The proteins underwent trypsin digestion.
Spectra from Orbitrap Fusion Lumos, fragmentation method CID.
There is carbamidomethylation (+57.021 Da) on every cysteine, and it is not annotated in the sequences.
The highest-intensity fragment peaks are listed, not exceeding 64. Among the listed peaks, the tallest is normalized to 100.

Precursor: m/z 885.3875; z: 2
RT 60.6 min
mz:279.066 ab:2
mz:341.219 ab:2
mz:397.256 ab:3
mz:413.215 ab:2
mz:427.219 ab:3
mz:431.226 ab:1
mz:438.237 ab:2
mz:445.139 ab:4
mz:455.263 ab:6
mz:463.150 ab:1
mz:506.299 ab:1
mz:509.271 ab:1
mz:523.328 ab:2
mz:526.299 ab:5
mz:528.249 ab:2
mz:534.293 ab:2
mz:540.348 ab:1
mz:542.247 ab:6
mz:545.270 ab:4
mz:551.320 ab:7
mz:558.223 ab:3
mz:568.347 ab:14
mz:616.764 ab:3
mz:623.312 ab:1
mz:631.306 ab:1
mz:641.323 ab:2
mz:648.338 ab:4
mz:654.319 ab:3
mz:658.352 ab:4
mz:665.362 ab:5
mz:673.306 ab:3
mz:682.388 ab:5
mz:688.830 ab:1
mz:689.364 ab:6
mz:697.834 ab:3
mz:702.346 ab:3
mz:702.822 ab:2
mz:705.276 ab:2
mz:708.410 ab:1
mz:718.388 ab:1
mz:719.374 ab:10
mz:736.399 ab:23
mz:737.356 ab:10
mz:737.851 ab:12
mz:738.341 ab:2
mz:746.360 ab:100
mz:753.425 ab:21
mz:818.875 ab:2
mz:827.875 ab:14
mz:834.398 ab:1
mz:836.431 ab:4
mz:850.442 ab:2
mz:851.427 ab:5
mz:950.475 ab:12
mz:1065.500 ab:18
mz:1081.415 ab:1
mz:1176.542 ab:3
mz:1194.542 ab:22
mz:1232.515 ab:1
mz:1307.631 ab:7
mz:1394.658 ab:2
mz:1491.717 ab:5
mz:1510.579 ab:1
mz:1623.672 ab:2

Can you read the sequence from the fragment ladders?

The 2+ precursor at m/z 885.3875 corresponds to a neutral mass of 1768.760 Da.

y series, read from the C-terminus, starting from water plus a proton (19.018):
y? 397.256: +378.238 = an unread stretch
y? 526.299: +129.043 = E
y? 689.364: +163.065 = Y
y? 836.431: +147.067 = F
y? 950.475: +114.044 = N
y? 1065.500: +115.025 = D
y? 1194.542: +129.042 = E
y? 1307.631: +113.089 = L/I
y? 1394.658: +87.027 = S
y? 1491.717: +97.059 = P
What remains between the final y ion and the whole peptide (MH+)? 278.05 = an unread stretch

b ladder as read from the N-terminus, with a proton (1.007) as the base:
b2 279.066: +278.059 = a gap (could be M + M(+15.99), in either order)
b4 463.150: +184.084 = a gap (could be P + S, in either order)
b6 705.276: +242.126 = a gap (could be E + L/I, or K + N, in either order)
b? 1081.415: +376.139 = an unread stretch
b? 1510.579: +429.164 = an unread stretch
b? 1623.672: +113.093 = L/I
From the end of the b ladder to the whole peptide (MH+, less water): 128.09 = K

The complement of y 397.256 lies 137.06 from b 1510.579: H

What the steps support is [278.059]PSLEDNFYEHLK; they leave the rest open. I and L are not distinguished.

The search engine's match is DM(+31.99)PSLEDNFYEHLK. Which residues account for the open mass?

278.059: DM(+31.99), 278.057 by calculation
Peptide mass: 1768.761 Da (calculated).

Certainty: 0.90
Fragment assignments:
397.256  y3
526.299  y4
689.364  y5
836.431  y6
950.475  y7
1065.500  y8
1194.542  y9
1307.631  y10
654.319  y10^2
1394.658  y11
697.834  y11^2
1491.717  y12
746.360  y12^2
827.875  y13^2
279.066  b2
463.150  b4
705.276  b6
1081.415  b9
1510.579  b12
1623.672  b13
509.271  y4-NH3
1176.542  y9-H2O
688.830  y11-H2O^2
737.356  y12-H2O^2
737.851  y12-NH3^2
818.875  y13-H2O^2
445.139  b4-H2O
558.223  b5-H2O
427.219  PSLE internal
542.247  PSLED internal